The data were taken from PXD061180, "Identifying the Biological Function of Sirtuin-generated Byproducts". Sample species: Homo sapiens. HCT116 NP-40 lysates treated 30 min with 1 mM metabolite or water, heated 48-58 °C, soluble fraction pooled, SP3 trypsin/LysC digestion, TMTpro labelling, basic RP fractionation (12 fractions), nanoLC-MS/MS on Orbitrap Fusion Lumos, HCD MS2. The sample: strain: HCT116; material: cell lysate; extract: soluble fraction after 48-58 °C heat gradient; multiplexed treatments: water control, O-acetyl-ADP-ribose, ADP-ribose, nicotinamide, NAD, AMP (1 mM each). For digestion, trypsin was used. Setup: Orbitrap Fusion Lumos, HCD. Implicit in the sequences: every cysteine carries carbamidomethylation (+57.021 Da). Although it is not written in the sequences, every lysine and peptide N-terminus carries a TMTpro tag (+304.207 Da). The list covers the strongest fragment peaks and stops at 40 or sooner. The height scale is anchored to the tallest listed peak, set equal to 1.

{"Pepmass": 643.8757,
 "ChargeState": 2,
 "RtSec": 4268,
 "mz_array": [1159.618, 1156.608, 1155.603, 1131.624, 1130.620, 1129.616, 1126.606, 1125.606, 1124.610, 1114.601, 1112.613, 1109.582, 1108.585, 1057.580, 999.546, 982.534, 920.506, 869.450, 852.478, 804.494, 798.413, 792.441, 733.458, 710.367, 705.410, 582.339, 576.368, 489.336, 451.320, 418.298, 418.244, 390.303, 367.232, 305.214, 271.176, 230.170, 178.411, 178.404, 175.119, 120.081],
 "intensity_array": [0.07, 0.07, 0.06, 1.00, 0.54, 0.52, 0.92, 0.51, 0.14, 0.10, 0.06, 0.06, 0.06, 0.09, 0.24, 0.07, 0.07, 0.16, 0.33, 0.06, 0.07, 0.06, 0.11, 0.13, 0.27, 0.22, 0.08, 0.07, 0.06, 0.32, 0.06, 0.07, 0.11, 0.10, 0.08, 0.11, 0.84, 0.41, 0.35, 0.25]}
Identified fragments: 175.119: y1 +R | 582.339: y4 +FFL | 798.413: y6 +SE | 869.450: y7 +A | 418.298: b1 +L | 489.336: b2 +A | 576.368: b3 +S | 705.410: b4 +E | 852.478: b5 +F | 999.546: b6 +F | 271.176: y2-NH3 | 418.244: y3-NH3 | 390.303: a1 | 120.081: imm F | 305.214: whole tag
Top hit: LASEFFLR (secure)
Chemical formula: C55[13C]7H96N12[15N]2O15
Error: +1.0 ppm
Explained intensity: 30%
Backbone bonds with an ion: 7 of 7
Organism: Homo sapiens
Cleavage: one end was not made by the enzyme